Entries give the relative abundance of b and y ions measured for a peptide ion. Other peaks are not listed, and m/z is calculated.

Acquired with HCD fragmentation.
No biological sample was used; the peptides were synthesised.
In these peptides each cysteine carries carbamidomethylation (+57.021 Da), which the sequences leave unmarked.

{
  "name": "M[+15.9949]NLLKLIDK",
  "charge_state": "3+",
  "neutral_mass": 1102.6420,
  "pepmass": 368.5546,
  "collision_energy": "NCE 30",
  "data": [[147.113, 75, "y1"], [262.086, 16, "b2"], [262.140, 100, "y2"], [308.705, 9, "y5++"], [365.247, 11, "y6++"], [375.170, 15, "b3"], [375.224, 56, "y3"], [488.308, 60, "y4"], [616.403, 28, "y5"], [729.487, 8, "y6"]]
}

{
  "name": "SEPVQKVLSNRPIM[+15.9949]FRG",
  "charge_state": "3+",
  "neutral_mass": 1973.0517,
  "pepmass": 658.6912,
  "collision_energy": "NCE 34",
  "data": [[217.082, 39, "b2"], [314.135, 10, "b3"], [503.766, 7, "y8++"], [547.282, 14, "y9++"], [603.824, 37, "y10++"], [653.358, 48, "y11++"], [717.406, 67, "y12++"], [736.381, 9, "y6"], [781.435, 100, "y13++"], [830.969, 30, "y14++"], [879.496, 70, "y15++"]]
}

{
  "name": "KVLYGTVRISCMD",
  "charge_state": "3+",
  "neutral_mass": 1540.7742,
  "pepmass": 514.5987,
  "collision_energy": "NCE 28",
  "data": [[134.045, 39, "y1"], [228.171, 3, "b2"], [265.085, 8, "y2"], [341.255, 3, "b3"], [425.116, 2, "y3"], [459.282, 4, "b8++"], [515.824, 4, "b9++"], [559.340, 15, "b10++"], [561.340, 1, "b5"], [625.232, 1, "y5"], [639.355, 100, "b11++"], [662.387, 2, "b6"], [704.876, 23, "b12++"]]
}

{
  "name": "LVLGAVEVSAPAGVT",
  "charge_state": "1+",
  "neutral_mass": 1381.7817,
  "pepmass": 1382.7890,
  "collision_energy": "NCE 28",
  "data": [[213.160, 2, "b2"], [276.155, 1, "y3"], [326.244, 2, "b3"], [347.193, 1, "y4"], [383.265, 3, "b4"], [444.245, 80, "y5"], [454.302, 32, "b5"], [515.282, 34, "y6"], [553.371, 42, "b6"], [602.314, 9, "y7"], [682.413, 100, "b7"], [701.383, 9, "y8"], [781.482, 91, "b8"], [830.425, 8, "y9"], [868.514, 27, "b9"], [929.494, 2, "y10"], [939.551, 39, "b10"], [1036.604, 3, "b11"], [1057.552, 2, "y12"], [1107.641, 4, "b12"], [1164.662, 7, "b13"], [1170.636, 3, "y13"], [1263.731, 9, "b14"]]
}

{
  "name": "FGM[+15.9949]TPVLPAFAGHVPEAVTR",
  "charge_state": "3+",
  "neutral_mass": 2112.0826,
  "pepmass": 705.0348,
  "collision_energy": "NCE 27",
  "data": [[175.119, 2, "y1"], [205.097, 4, "b2"], [352.133, 19, "b3"], [453.180, 15, "b4"], [518.780, 3, "y10++"], [592.315, 2, "y11++"], [672.367, 27, "y6"], [676.359, 47, "y13++"], [732.902, 15, "y14++"], [771.436, 5, "y7"], [782.436, 4, "y15++"], [830.962, 100, "y16++"], [834.416, 2, "b16++"], [881.486, 28, "y17++"], [983.514, 4, "y19++"], [1036.553, 5, "y10"], [1183.622, 3, "y11"], [1351.712, 8, "y13"]]
}

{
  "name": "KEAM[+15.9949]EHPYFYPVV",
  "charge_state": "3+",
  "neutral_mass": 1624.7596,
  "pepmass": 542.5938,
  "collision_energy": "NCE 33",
  "data": [[118.086, 43, "y1"], [217.155, 3, "y2"], [258.145, 1, "b2"], [314.207, 3, "y3"], [329.182, 1, "b3"], [371.663, 3, "b6++"], [420.189, 4, "b7++"], [501.721, 38, "b8++"], [575.255, 100, "b9++"], [656.787, 64, "b10++"], [705.313, 6, "b11++"], [742.319, 13, "b6"], [754.848, 1, "b12++"], [839.372, 2, "b7"], [1002.435, 2, "b8"], [1149.503, 3, "b9"], [1312.567, 2, "b10"]]
}

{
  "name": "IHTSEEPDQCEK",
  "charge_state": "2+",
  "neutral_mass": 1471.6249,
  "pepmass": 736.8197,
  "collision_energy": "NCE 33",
  "data": [[147.113, 10, "y1"], [251.150, 100, "b2"], [276.155, 5, "y2"], [352.198, 22, "b3"], [436.186, 11, "y3"], [564.245, 15, "y4"], [568.273, 7, "b5"], [680.278, 53, "y11++"], [697.315, 11, "b6"], [776.324, 41, "y6"], [905.367, 17, "y7"], [1034.410, 7, "y8"], [1121.442, 31, "y9"], [1222.489, 71, "y10"]]
}

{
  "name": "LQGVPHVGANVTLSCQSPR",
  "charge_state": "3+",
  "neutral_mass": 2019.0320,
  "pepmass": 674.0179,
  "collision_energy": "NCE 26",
  "data": [[175.119, 1, "y1"], [242.150, 49, "b2"], [272.172, 10, "y2"], [299.171, 11, "b3"], [324.150, 4, "y5++"], [359.204, 11, "y3"], [367.666, 5, "y6++"], [398.240, 13, "b4"], [424.208, 9, "y7++"], [474.732, 7, "y8++"], [487.262, 30, "y4"], [487.264, 30, "b10++"], [536.799, 16, "b11++"], [587.322, 17, "b12++"], [632.352, 2, "b6"], [643.864, 5, "b13++"], [647.293, 25, "y5"], [687.380, 4, "b14++"], [731.420, 1, "b7"], [734.325, 86, "y6"], [763.381, 3, "y14++"], [811.907, 63, "y15++"], [847.409, 49, "y7"], [861.441, 4, "y16++"], [889.952, 100, "y17++"], [948.457, 43, "y8"], [953.981, 7, "y18++"], [973.521, 14, "b10"], [1047.525, 4, "y9"], [1072.590, 10, "b11"], [1161.568, 2, "y10"], [1173.637, 7, "b12"], [1286.722, 2, "b13"], [1289.627, 10, "y12"], [1388.695, 3, "y13"]]
}

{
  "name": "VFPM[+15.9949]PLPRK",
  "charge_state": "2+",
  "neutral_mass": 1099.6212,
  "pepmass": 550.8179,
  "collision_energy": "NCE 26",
  "data": [[147.113, 5, "y1"], [247.144, 5, "b2"], [427.749, 100, "y7++"], [501.284, 6, "y8++"], [610.404, 18, "y5"], [757.439, 1, "y6"], [854.492, 17, "y7"]]
}

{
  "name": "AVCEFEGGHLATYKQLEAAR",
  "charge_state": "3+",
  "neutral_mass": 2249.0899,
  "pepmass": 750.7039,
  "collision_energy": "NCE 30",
  "data": [[171.113, 23, "b2"], [175.119, 6, "y1"], [317.193, 8, "y3"], [331.143, 25, "b3"], [408.240, 4, "y7++"], [446.236, 7, "y4"], [460.186, 6, "b4"], [540.296, 4, "y9++"], [559.320, 8, "y5"], [575.814, 5, "y10++"], [632.356, 6, "y11++"], [687.378, 18, "y6"], [700.886, 9, "y12++"], [729.397, 13, "y13++"], [757.907, 56, "y14++"], [815.473, 9, "y7"], [822.429, 48, "y15++"], [895.963, 100, "y16++"], [960.484, 60, "y17++"], [978.537, 10, "y8"], [1040.500, 99, "y18++"], [1079.584, 10, "y9"], [1150.621, 16, "y10"], [1171.520, 4, "b11"], [1263.706, 8, "y11"]]
}

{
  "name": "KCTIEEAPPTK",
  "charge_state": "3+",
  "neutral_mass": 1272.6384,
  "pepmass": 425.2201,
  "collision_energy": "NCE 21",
  "data": [[147.113, 4, "y1"], [221.637, 34, "y4++"], [248.160, 2, "y2"], [252.136, 2, "b4++"], [257.155, 7, "y5++"], [289.133, 2, "b2"], [316.657, 6, "b5++"], [345.213, 20, "y3"], [381.179, 9, "b6++"], [390.181, 11, "b3"], [416.697, 5, "b7++"], [442.266, 100, "y4"], [503.265, 41, "b4"], [513.303, 28, "y5"], [564.274, 14, "b10++"], [632.307, 25, "b5"], [642.346, 33, "y6"], [761.350, 32, "b6"], [771.388, 6, "y7"], [832.387, 7, "b7"]]
}

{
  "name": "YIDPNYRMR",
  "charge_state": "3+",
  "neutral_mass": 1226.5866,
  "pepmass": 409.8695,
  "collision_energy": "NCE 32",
  "data": [[175.119, 13, "y1"], [277.155, 1, "b2"], [306.159, 2, "y2"], [313.166, 1, "y4++"], [370.187, 2, "y5++"], [418.713, 100, "y6++"], [462.261, 11, "y3"], [476.227, 6, "y7++"], [532.769, 4, "y8++"], [625.324, 1, "y4"], [739.367, 1, "y5"], [836.420, 1, "y6"]]
}

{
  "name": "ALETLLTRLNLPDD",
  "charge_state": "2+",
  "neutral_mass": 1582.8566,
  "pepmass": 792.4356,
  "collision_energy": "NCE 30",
  "data": [[134.045, 1, "y1"], [185.128, 15, "b2"], [249.072, 5, "y2"], [314.171, 5, "b3"], [346.124, 100, "y3"], [415.219, 7, "b4"], [449.771, 1, "b8++"], [459.209, 11, "y4"], [506.314, 1, "b9++"], [528.303, 5, "b5"], [563.335, 1, "b10++"], [573.251, 1, "y5"], [619.877, 2, "b11++"], [641.387, 2, "b6"], [686.336, 1, "y6"], [742.435, 1, "b7"], [842.437, 6, "y7"], [898.536, 6, "b8"], [943.484, 17, "y8"], [1011.620, 5, "b9"], [1056.568, 21, "y9"], [1125.663, 15, "b10"], [1169.652, 7, "y10"], [1238.747, 43, "b11"], [1270.700, 9, "y11"], [1399.743, 3, "y12"]]
}